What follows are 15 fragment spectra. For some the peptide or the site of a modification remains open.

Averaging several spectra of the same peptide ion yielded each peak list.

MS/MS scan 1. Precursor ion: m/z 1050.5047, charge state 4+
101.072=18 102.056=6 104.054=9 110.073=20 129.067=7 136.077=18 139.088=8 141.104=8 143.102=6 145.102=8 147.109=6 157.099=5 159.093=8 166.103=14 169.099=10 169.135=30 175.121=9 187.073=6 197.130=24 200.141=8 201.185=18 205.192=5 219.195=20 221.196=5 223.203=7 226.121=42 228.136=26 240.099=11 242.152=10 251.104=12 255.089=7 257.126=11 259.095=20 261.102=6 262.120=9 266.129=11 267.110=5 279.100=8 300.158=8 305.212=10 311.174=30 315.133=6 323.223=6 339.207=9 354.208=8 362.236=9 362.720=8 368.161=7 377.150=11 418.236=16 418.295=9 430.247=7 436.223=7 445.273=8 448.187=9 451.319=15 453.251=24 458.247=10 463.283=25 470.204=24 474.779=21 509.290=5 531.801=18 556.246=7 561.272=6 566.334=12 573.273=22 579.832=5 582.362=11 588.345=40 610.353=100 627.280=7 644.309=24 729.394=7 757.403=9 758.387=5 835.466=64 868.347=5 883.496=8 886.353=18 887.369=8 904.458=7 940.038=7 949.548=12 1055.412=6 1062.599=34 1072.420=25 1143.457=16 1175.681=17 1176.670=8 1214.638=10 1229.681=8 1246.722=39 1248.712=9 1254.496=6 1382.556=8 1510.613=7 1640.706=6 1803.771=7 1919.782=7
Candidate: [iTRAQ8plex]-GTFPQLNLAPVN[Deamidated]FDALFMNYLQQQAGEGTEEHQDA
Est. probability: 55%
Close rivals: [iTRAQ8plex]-GTFPQLNLAPVNFDALFMN[Deamidated]YLQQQAGEGTEEHQDA (prob. 35%)
These differ only in where the modification sits.
Labelled peaks under the best match:
101.07  Q immonium
102.06  E immonium
104.05  M immonium
110.07  H immonium
136.08  Y immonium
187.07  y2-H2O
257.13  internal QAG
300.16  internal DAL
305.21  cleaved tag
315.13  y3-H2O
339.21  internal PQL
362.24  b1
445.27  b2-H2O
453.25  internal PQLN
463.28  b2
470.20  y4
566.33  internal PQLNL
582.36  a3
610.35  b3
835.47  b5
868.35  y8-H2O
886.35  y8
887.37  y8 M+1
1055.41  y10-NH3
1062.60  b7
1072.42  y10
1143.46  y11
1175.68  b8
1176.67  b8 M+1
1229.68  b9-NH3
1246.72  b9
1254.50  y12-NH3
1382.56  y13-NH3
1510.61  y14-NH3
1640.71  y15
1803.77  y16

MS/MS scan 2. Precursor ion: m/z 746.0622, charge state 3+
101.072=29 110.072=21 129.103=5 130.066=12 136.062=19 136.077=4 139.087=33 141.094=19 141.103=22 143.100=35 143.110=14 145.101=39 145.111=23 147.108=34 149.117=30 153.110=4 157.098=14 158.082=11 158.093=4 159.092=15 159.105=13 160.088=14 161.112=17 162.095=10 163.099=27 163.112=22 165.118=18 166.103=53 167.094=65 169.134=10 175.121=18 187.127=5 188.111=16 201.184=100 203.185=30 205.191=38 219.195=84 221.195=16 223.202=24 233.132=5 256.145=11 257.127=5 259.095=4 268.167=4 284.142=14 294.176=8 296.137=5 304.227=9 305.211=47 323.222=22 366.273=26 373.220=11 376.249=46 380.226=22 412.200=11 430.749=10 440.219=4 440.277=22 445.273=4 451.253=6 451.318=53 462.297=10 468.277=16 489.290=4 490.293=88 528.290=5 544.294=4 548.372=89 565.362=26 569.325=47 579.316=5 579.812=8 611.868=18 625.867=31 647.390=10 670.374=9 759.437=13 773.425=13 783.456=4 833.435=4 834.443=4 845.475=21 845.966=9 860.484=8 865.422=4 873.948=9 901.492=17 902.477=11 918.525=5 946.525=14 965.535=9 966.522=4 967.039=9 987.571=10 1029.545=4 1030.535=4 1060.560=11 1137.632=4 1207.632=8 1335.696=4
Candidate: [iTRAQ8plex]-ANPWQQFAETHNK[iTRAQ8plex]G
Est. probability: 99%
Calculated mass: 2235.1646 Da
Labelled peaks:
101.07  Q immonium
110.07  H immonium
159.09  W immonium
305.21  cleaved tag
376.25  b1
380.23  y4^2
430.75  y5^2
462.30  a2
490.29  b2
569.33  b3-H2O
759.44  y4
773.43  b4
860.48  y5
865.42  y12-NH3^2
873.95  y12^2
901.49  b5
1029.55  b6
1030.54  b6 M+1
1060.56  y7
1207.63  y8
1335.70  y9

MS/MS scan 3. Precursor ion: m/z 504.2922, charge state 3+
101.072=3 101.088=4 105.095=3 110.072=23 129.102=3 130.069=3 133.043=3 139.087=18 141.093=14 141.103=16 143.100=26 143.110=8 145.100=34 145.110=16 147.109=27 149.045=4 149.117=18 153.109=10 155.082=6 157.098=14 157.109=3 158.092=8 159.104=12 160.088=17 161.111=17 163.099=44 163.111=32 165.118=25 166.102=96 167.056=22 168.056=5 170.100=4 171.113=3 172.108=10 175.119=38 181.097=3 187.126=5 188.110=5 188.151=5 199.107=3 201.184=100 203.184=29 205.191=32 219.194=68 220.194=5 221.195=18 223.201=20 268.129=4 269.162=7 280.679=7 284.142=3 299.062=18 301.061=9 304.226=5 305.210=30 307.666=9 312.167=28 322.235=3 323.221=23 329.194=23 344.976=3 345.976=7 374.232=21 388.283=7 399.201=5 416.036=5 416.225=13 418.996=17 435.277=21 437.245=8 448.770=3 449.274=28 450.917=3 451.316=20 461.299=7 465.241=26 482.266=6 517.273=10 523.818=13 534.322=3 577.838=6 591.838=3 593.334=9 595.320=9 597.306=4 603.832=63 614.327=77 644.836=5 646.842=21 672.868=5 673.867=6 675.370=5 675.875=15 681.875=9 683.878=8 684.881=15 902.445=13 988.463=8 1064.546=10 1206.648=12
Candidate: [iTRAQ8plex]-C[Carbamidomethyl]K[iTRAQ8plex]PTSPGR
Est. probability: 99%
Calculated mass: 1509.8547 Da
Labelled peaks:
133.04  C(cam) immonium
157.11  y1-H2O
158.09  y1-NH3
175.12  y1
305.21  cleaved tag
307.67  y6^2
312.17  y3-NH3
329.19  y3
399.20  y4-NH3
416.23  y4
437.25  a1
449.27  b2^2
465.24  b1
517.27  y5
523.82  y7^2
591.84  b5^2
597.31  y6-NH3
614.33  y6

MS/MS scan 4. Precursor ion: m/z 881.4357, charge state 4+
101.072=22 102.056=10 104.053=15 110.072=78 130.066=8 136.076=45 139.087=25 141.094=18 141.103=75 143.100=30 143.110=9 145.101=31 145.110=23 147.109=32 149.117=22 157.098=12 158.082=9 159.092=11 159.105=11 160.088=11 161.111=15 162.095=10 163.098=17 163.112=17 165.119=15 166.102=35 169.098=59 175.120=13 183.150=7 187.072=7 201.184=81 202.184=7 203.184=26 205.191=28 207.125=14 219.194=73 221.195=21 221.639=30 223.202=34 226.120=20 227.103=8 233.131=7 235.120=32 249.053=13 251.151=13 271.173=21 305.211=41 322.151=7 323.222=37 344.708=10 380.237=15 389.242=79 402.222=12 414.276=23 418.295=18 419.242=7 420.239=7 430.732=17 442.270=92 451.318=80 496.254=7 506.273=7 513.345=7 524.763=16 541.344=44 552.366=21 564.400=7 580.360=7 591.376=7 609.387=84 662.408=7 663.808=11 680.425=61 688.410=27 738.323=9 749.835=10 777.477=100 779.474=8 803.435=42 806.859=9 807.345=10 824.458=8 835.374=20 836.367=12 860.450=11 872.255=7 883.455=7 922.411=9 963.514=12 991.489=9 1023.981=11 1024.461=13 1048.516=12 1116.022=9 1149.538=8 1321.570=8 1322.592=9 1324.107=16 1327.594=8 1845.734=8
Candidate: [iTRAQ8plex]-HVFN[Deamidated]GMGYDGDNISPHLAWDDVPAGTK[iTRAQ8plex]
Est. probability: 99%
Calculated mass: 3521.7135 Da
Labelled peaks:
104.05  M immonium
110.07  H immonium
136.08  Y immonium
141.10  internal PA-CO
159.09  W immonium
169.10  internal PA
207.13  internal PH-CO
221.64  b1^2
226.12  internal PAG
235.12  internal PH
251.15  internal HL
271.17  b2^2
305.21  cleaved tag
322.15  internal SPH
344.71  b3^2
380.24  y5-H2O^2
389.24  y5^2
402.22  b4^2
414.28  a1
419.24  internal PHLA
430.73  b5^2
442.27  b1
451.32  y1
496.25  b6^2
513.35  a2
524.76  b7^2
541.34  b2
552.37  y2
591.38  y3-H2O
609.39  y3
662.41  y4-H2O
663.81  b9^2
680.43  y4
688.41  b3
749.84  b11^2
777.48  y5
803.44  b4
806.86  b12^2
860.45  b5
963.51  a6
991.49  b6
1023.98  b16^2
1048.52  b7
1116.02  b18^2
1324.11  b21^2

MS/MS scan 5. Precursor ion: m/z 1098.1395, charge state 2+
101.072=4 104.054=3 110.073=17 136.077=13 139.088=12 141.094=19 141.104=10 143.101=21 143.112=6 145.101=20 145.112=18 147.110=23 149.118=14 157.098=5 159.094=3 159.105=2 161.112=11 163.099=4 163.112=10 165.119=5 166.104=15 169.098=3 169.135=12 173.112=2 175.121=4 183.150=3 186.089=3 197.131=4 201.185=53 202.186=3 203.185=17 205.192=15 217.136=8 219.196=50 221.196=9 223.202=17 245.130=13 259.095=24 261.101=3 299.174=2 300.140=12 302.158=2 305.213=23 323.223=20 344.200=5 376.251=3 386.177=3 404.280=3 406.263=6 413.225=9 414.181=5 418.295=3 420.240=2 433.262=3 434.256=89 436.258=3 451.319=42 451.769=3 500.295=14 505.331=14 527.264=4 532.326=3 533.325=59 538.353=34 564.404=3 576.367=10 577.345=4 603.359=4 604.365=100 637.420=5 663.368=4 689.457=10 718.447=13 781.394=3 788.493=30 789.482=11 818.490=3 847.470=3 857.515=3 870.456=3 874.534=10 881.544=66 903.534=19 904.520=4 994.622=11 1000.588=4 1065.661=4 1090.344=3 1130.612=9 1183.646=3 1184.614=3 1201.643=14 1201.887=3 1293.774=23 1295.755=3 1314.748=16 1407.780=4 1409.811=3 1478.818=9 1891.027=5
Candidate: [iTRAQ8plex]-EVAIANPMALPFVSK[iTRAQ8plex]
Est. probability: 99%
Calculated mass: 2194.2645 Da
Labelled peaks:
104.05  M immonium
186.09  internal AN
217.14  internal PF-CO
245.13  internal PF
299.17  internal IAN
300.14  internal PMA
305.21  cleaved tag
344.20  internal PFV
406.26  a1
413.23  internal PMAL
414.18  internal ANPM
434.26  b1
451.32  y1
505.33  a2
533.33  b2
538.35  y2
576.37  a3
604.37  b3
637.42  y3
788.49  b5
881.54  y5
994.62  y6
1065.66  y7
1130.61  b8
1183.65  b9-H2O
1184.61  b9-NH3
1201.64  b9
1293.77  y9
1314.75  b10
1407.78  y10
1478.82  y11

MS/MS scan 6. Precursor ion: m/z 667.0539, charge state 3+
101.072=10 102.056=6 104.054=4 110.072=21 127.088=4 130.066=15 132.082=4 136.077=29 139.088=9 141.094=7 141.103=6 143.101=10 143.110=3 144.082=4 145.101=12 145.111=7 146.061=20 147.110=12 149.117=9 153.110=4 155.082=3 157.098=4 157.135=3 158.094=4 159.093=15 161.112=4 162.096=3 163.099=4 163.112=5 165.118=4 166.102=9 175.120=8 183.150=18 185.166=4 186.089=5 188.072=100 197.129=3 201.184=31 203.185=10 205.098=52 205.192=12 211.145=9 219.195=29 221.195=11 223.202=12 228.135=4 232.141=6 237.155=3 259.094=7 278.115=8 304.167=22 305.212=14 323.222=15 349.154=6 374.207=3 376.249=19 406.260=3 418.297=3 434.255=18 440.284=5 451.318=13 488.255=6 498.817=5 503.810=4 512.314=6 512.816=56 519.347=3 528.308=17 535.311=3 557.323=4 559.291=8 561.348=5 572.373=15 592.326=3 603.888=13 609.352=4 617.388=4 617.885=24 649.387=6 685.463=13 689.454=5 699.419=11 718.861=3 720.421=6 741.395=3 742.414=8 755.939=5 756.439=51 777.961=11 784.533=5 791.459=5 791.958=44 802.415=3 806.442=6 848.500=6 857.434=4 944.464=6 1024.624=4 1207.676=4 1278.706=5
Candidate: [iTRAQ8plex]-ETGK[iTRAQ8plex]PIYNAIVW
Est. probability: 99%
Calculated mass: 1998.1400 Da
Labelled peaks:
102.06  E immonium
136.08  Y immonium
159.09  W immonium
205.10  y1
304.17  y2
305.21  cleaved tag
349.15  internal YNA
374.21  internal PIY
406.26  a1
434.26  b1
488.26  internal PIYN
503.81  b4-H2O^2
512.82  b4^2
535.31  b2
559.29  internal PIYNA
561.35  b5^2
592.33  b3
617.89  b6^2
699.42  b7^2
756.44  b8^2
791.96  b9^2
848.50  b10^2
1024.62  b4

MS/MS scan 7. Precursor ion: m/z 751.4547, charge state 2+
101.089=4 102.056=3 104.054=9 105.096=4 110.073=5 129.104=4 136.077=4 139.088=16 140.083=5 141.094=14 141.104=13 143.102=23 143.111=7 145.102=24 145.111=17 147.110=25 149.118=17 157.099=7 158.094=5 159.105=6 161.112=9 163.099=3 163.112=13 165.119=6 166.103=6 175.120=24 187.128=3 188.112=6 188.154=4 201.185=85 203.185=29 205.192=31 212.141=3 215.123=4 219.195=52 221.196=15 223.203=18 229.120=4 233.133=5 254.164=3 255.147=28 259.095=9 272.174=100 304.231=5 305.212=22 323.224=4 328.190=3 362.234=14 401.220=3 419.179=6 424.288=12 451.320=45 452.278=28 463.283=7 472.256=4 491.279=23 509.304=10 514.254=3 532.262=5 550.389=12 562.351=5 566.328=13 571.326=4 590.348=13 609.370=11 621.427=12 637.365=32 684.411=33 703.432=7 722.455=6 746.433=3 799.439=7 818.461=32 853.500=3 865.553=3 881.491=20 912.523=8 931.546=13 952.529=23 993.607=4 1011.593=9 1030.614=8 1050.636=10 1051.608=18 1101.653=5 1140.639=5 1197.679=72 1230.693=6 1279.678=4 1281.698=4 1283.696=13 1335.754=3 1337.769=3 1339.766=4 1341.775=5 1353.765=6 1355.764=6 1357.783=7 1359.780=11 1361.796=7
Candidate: [iTRAQ8plex]-FGGALMAVK[iTRAQ8plex]
Est. probability: 99%
Calculated mass: 1500.8948 Da
Labelled peaks:
104.05  M immonium
305.21  cleaved tag
424.29  a1
451.32  y1
509.30  b2
550.39  y2
566.33  b3
609.37  a4
621.43  y3
637.37  b4
853.50  a6
865.55  y5
881.49  b6
952.53  b7
993.61  y7
1050.64  y8
1051.61  b8

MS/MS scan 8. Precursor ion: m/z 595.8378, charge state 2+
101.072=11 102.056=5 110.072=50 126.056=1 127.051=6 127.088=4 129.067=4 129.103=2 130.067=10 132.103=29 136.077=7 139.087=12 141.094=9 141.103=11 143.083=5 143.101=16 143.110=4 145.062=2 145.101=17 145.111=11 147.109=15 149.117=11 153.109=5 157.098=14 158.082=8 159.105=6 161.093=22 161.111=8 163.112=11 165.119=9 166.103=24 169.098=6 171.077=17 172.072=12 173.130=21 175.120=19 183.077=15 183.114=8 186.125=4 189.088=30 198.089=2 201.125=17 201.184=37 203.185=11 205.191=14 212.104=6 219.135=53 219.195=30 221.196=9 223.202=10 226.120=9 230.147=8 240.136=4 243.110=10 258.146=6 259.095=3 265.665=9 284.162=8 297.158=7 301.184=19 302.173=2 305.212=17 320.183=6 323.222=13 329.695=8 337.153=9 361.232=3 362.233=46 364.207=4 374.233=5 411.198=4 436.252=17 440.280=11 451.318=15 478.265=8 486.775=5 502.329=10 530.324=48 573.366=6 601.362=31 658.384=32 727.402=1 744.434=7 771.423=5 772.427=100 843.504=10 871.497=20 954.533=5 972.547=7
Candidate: [iTRAQ8plex]-GPAAGNVTSL
Est. probability: 99%
Calculated mass: 1189.6610 Da
Labelled peaks:
132.10  y1
201.13  y2-H2O
219.14  y2
240.14  internal PAA
243.11  internal AGN
297.16  internal PAAG
302.17  y3-H2O
305.21  cleaved tag
320.18  y3
362.23  b1
411.20  internal PAAGN
502.33  a3
530.32  b3
573.37  a4
601.36  b4
658.38  b5
744.43  a6
772.43  b6
843.50  a7
871.50  b7
954.53  b8-H2O
972.55  b8

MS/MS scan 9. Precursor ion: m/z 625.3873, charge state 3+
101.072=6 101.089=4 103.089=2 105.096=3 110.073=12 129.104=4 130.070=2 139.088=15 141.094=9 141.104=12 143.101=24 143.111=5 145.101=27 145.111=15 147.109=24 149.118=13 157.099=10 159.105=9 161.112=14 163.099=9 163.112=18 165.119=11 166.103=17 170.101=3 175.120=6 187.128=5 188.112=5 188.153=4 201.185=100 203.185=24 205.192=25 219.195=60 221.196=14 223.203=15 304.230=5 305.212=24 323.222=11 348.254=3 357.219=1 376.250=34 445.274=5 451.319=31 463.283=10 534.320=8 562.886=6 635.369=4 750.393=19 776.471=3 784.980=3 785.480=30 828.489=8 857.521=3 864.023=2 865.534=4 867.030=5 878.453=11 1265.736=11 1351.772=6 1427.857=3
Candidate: [iTRAQ8plex]-ASATDQLK[iTRAQ8plex]K[iTRAQ8plex]
Est. probability: 99%
Calculated mass: 1873.1401 Da
Labelled peaks:
101.07  Q immonium
305.21  cleaved tag
348.25  a1
376.25  b1
445.27  b2-H2O
451.32  y1
463.28  b2
534.32  b3
562.89  y4^2
635.37  b4
750.39  b5
878.45  b6

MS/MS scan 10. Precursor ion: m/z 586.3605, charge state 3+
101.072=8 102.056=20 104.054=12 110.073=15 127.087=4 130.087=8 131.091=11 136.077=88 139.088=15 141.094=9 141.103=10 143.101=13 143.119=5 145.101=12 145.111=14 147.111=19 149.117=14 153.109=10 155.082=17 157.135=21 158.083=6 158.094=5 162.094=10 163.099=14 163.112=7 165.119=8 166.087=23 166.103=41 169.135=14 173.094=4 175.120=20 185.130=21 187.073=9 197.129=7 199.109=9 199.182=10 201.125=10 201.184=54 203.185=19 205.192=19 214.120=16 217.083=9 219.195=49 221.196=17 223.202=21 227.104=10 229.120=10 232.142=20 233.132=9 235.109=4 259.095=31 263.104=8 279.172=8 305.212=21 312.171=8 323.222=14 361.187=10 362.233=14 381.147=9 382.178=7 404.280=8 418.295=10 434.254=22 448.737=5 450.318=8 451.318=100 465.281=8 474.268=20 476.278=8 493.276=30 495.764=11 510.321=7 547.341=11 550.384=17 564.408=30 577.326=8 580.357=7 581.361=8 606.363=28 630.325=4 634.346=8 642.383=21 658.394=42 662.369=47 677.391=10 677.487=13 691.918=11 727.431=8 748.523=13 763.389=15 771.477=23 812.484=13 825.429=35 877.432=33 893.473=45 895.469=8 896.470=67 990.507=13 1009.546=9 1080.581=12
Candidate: [iTRAQ8plex]-EIDYAIALLK[iTRAQ8plex]
Est. probability: 99%
Calculated mass: 1756.0596 Da
Labelled peaks:
102.06  E immonium
136.08  Y immonium
305.21  cleaved tag
434.25  b1
451.32  y1
547.34  b2
564.41  y2
580.36  p-H2O^3
662.37  b3
677.49  y3
748.52  y4
825.43  b4
896.47  b5
1009.55  b6
1080.58  b7

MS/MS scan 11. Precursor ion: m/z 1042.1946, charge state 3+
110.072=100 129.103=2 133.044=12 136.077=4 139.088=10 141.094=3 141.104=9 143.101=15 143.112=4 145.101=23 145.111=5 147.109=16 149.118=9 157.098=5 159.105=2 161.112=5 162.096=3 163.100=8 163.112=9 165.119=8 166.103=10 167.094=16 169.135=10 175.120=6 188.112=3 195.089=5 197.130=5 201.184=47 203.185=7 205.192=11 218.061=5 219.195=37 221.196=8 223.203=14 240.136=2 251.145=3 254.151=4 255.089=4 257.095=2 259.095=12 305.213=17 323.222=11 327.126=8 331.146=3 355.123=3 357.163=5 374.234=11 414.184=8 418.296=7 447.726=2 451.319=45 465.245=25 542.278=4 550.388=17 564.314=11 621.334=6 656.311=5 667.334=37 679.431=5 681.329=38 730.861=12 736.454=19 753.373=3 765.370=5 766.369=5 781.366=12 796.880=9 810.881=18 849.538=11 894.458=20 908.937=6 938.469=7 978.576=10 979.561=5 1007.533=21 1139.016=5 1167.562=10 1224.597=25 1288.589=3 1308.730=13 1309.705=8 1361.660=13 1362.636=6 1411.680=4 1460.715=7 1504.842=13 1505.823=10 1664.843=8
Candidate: [iTRAQ8plex]-C[Carbamidomethyl]VGC[Carbamidomethyl]LLC[Carbamidomethyl]GHVC[Carbamidomethyl]PVGC[Carbamidomethyl]IELGEVK[iTRAQ8plex]
Est. probability: 99%
Calculated mass: 3123.5621 Da
Labelled peaks:
110.07  H immonium
129.10  internal VG-CO
133.04  C(cam) immonium
157.10  internal VG
167.09  internal GH-CO
169.14  internal PV-CO
195.09  internal GH
197.13  internal PV
218.06  internal GC[Carbamidomethyl]
254.15  internal PVG
305.21  cleaved tag
331.15  internal GC[Carbamidomethyl]L
355.12  internal C[Carbamidomethyl]GH
357.16  internal VC[Carbamidomethyl]P
414.18  internal C[Carbamidomethyl]PVG
451.32  y1
465.25  b1
550.39  y2
564.31  b2
621.33  b3
656.31  internal PVGC[Carbamidomethyl]IE
679.43  y3
681.33  b9^2
730.86  b10^2
736.45  y4
753.37  a4
781.37  b4
810.88  b11^2
849.54  y5
894.46  b5
908.94  b13^2
978.58  y6
1007.53  b6
1167.56  b7
1224.60  b8
1308.73  y9
1361.66  b9
1460.72  b10
1504.84  y11
1505.82  y11 M+1

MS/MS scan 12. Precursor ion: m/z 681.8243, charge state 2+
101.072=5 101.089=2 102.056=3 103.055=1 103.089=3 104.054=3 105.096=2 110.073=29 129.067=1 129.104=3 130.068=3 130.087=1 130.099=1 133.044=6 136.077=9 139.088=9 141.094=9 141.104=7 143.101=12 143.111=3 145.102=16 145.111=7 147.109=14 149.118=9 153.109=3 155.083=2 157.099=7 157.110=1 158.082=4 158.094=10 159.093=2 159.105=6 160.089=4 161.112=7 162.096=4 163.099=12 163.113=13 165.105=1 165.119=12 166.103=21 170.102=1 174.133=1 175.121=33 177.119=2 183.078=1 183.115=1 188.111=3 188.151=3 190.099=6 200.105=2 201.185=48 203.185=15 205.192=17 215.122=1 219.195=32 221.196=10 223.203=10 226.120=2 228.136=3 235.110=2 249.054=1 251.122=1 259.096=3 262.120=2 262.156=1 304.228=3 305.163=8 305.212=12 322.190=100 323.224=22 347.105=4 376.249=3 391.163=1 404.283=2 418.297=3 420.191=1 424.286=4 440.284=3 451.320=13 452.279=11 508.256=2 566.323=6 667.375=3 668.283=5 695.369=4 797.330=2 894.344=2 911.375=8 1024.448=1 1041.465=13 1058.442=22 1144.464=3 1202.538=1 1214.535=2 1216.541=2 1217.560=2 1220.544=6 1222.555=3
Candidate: [iTRAQ8plex]-FNEC[Carbamidomethyl]ADFR
Est. probability: 99%
Calculated mass: 1361.6341 Da
Labelled peaks:
102.06  E immonium
133.04  C(cam) immonium
157.11  y1-H2O
158.09  y1-NH3
175.12  y1
305.16  y2-NH3
305.21  cleaved tag
322.19  y2
347.11  internal C[Carbamidomethyl]AD
420.19  y3-NH3
424.29  a1
452.28  b1
508.26  y4
566.32  b2
667.38  a3
668.28  y5
695.37  b3
797.33  y6
894.34  y7-NH3
911.38  y7
1024.45  b6-NH3
1041.47  b6

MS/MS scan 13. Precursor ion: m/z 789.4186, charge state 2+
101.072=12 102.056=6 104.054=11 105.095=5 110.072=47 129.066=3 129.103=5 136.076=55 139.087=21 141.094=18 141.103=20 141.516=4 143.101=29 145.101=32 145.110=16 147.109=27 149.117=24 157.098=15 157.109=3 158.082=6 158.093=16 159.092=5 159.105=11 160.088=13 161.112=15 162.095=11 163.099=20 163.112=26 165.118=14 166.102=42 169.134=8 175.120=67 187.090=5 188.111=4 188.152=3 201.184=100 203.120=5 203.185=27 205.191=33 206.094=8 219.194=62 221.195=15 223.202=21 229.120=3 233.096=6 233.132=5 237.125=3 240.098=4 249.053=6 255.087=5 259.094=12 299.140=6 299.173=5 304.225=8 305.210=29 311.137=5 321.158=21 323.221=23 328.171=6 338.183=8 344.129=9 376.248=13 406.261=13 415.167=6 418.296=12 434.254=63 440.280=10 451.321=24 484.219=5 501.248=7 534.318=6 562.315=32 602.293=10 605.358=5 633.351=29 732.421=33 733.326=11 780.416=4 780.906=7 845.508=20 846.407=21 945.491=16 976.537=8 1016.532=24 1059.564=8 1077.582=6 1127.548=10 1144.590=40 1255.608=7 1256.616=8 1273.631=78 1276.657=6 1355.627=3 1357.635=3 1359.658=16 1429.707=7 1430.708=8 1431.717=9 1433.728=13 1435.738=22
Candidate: [iTRAQ8plex]-EQAVLMTYYR
Est. probability: 99%
Calculated mass: 1576.8226 Da
Labelled peaks:
101.07  Q immonium
102.06  E immonium
104.05  M immonium
136.08  Y immonium
157.11  y1-H2O
158.09  y1-NH3
175.12  y1
299.17  internal QAV
305.21  cleaved tag
321.16  y2-NH3
338.18  y2
406.26  a1
434.25  b1
484.22  y3-NH3
501.25  y3
534.32  a2
562.32  b2
602.29  y4
605.36  a3
633.35  b3
732.42  b4
733.33  y5
780.42  p-H2O^2
780.91  p-NH3^2
845.51  b5
846.41  y6
945.49  y7
976.54  b6
1016.53  y8
1059.56  b7-H2O
1077.58  b7
1127.55  y9-NH3
1144.59  y9

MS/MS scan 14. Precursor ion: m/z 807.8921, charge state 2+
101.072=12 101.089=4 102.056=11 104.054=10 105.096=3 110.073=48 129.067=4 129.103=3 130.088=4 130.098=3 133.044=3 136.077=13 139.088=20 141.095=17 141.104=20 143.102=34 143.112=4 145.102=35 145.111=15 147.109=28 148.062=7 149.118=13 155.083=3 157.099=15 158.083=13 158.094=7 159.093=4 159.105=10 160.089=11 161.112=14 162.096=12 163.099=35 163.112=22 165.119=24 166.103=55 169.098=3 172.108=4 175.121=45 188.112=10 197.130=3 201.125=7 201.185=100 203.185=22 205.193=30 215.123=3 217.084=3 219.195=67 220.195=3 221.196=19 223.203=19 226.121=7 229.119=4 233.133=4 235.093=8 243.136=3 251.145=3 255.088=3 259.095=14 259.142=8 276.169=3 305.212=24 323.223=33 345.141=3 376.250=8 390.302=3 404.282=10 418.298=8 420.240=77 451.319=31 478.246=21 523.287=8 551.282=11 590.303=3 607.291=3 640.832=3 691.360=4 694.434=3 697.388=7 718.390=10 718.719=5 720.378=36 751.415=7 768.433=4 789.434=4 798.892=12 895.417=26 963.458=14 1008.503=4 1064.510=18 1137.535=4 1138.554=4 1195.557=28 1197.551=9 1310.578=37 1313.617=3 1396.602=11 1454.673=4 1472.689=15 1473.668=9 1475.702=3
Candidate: [iTRAQ8plex]-DMTGADIEAMTR
Est. probability: 99%
Calculated mass: 1613.7696 Da
Labelled peaks:
102.06  E immonium
104.05  M immonium
158.09  y1-NH3
175.12  y1
259.14  y2-NH3
276.17  y2
305.21  cleaved tag
345.14  internal TGAD
420.24  b1
478.25  y4
523.29  a2
551.28  b2
607.29  y5
720.38  y6
798.89  p-H2O^2
895.42  b6
963.46  y9
1008.50  b7
1064.51  y10
1137.54  b8
1138.55  b8 M+1
1195.56  y11

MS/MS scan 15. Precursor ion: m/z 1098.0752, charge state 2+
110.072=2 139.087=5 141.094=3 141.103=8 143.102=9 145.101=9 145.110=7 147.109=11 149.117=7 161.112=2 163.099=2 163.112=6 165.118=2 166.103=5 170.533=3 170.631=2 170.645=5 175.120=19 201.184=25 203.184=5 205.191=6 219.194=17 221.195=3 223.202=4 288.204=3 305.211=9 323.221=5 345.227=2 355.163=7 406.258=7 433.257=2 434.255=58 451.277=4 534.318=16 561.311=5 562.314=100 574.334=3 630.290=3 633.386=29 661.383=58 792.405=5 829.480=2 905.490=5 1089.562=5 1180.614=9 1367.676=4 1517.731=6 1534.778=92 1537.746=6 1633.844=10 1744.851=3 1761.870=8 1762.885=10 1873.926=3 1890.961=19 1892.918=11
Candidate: [iTRAQ8plex]-EQVPAGEFQIMSAGTGIR
Est. probability: 99%
Calculated mass: 2194.1359 Da
Labelled peaks:
175.12  y1
288.20  y2
305.21  cleaved tag
345.23  y3
355.16  internal PAGE
406.26  a1
434.26  b1
534.32  a2
562.31  b2
574.33  y6
630.29  internal PAGEFQ
633.39  a3
661.38  b3
792.41  y8
829.48  b5
905.49  y9
1089.56  p-NH3^2
1180.61  y11
1534.78  b11
1633.84  y16
1744.85  y17-NH3
1761.87  y17
1762.89  y17 M+1

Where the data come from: Sample from Escherichia coli. Peptides were fragmented with HCD.